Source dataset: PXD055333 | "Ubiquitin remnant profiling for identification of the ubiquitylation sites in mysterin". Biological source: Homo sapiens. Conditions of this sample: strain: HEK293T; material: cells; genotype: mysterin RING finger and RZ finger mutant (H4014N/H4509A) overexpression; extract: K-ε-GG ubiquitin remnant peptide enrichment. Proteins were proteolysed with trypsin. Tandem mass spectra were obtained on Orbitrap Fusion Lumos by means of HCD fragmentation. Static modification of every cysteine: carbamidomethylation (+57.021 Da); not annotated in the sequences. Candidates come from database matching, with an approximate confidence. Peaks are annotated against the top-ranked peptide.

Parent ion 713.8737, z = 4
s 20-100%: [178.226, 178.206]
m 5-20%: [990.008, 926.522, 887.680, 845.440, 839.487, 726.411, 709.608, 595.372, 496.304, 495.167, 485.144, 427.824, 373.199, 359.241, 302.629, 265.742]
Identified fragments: y3 = 359.241, y4 = 496.304, y5 = 595.372, y6 = 726.411, y7 = 839.487, y8 = 926.522, precursor-NH3^4 = 709.608
Proposed sequence: QFINLM(+15.99)LPMKETGLMYSIMVHALR, 35%; else QFINLMLPM(+15.99)KETGLMYSIMVHALR, 30%; else QFINLMLPMKETGLM(+15.99)YSIMVHALR, 25%